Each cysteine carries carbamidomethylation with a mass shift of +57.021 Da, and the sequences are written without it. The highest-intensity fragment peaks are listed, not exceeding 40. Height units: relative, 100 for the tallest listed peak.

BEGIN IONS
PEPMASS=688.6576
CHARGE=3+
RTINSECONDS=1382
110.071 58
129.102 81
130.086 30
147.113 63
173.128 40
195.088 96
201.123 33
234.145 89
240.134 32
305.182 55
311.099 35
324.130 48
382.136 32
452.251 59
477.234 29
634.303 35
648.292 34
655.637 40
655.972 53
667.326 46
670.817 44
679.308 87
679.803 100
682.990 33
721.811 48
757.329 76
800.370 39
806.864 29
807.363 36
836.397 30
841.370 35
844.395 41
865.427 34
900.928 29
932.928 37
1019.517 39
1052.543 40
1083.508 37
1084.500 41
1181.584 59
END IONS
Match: VTGAHTYGGHGEQM(ox)AVFASK
How sure: confident, 99%
Matched intensity: 56%
Bond coverage: 11 of 19
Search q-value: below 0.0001
Observed mass: 2062.951 Da
Peaks accounted for:
y2 234.145
y1-H2O 129.102
b15 2+ 757.329
y1 147.113
y4 452.251
immonium H 110.071
y3 305.182
y19 3+ iso1 655.972
b14 2+ 721.811
int HGE 324.130
precursor-CH4SO 3+ 667.326
b9 844.395
y19 3+ 655.637
a2 173.128
y10-CH4SO 1019.517
y10 1083.508
b16 2+ iso1 807.363
b13 2+ 648.292
b2 201.123
b3-H2O 240.134
y1-NH3 130.086
b16 2+ 806.864

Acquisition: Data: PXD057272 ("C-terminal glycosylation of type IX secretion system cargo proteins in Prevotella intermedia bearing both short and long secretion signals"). Species sampled: Prevotella intermedia ATCC 25611 = DSM 20706. Sample conditions: strain: ATCC 25611; medium: brain-heart infusion and tryptic soy broth with hemin, vitamin K and cysteine; time: 24 h growth. Proteins were cut into peptides with trypsin. Measurements were performed with Orbitrap Fusion Lumos as the instrument.